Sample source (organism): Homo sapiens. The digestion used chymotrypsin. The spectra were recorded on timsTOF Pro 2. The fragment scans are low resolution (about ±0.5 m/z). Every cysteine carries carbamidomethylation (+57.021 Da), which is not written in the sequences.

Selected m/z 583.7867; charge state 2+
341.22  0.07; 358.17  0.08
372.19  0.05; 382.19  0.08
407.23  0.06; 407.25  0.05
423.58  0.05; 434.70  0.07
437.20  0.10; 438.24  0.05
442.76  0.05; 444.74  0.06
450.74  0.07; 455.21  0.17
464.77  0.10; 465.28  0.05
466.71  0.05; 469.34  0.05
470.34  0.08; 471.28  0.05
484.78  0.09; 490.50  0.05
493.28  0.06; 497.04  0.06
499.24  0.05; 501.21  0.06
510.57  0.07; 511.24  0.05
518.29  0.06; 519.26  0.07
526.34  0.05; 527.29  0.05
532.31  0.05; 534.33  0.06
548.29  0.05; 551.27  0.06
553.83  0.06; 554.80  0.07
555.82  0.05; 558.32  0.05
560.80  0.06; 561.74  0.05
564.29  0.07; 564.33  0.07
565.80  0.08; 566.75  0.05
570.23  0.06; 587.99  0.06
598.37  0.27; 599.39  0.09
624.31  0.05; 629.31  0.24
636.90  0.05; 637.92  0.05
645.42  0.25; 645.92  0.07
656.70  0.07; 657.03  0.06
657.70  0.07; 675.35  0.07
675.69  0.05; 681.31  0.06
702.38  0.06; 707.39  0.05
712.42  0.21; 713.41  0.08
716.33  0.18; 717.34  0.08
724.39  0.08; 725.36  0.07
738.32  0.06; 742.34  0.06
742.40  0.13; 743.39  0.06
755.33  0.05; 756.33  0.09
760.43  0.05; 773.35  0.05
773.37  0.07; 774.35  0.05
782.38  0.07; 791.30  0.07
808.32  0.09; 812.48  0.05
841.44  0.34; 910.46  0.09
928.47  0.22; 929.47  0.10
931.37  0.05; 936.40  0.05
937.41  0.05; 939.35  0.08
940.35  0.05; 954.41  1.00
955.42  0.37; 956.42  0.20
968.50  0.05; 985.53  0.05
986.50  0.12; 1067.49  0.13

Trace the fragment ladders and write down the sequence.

A precursor at m/z 583.7867 with charge 2+ means a neutral mass of 1165.559 Da.

y-ion series, C-terminus onward, starting at 19.018 (water plus a proton):
y(n) 455.21: +436.19 = residues left unassigned
y(n) 954.41: +499.20 = residues left unassigned
y(n) 1067.49: +113.08 = L/I
From the final y ion to the full peptide (MH+): 99.08 = V

b ladder (N-terminus first), start = proton (1.007):
b(n) 341.22: +340.21 = residues left unassigned
b(n) 469.34: +128.12 = K/Q
b(n) 598.37: +129.03 = E
b(n) 712.42: +114.05 = N
b(n) 841.44: +129.02 = E
b(n) 928.47: +87.03 = S
b(n) 985.53: +57.06 = G
Delta (MH+ - H2O - last b): 163.03 = Y

From b 341.22, y 954.41 and the neutral mass: 128.06 = K/Q

Result: VIKQENESGY, 1165.562 Da (calculated). These steps cannot tell L from I or K from Q.

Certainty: 99%
Fragment ions: 455.21: y4 | 954.41: y8 | 1067.49: y9 | 341.22: b3 | 469.34: b4 | 598.37: b5 | 712.42: b6 | 841.44: b7 | 928.47: b8 | 464.77: b8++ | 985.53: b9 | 437.20: y4-H2O | 808.32: y7-H2O | 936.40: y8-H2O | 910.46: b8-H2O | 968.50: b9-NH3 | 599.39: b5 13C | 713.41: b6 13C | 929.47: b8 13C | 955.42: y8 13C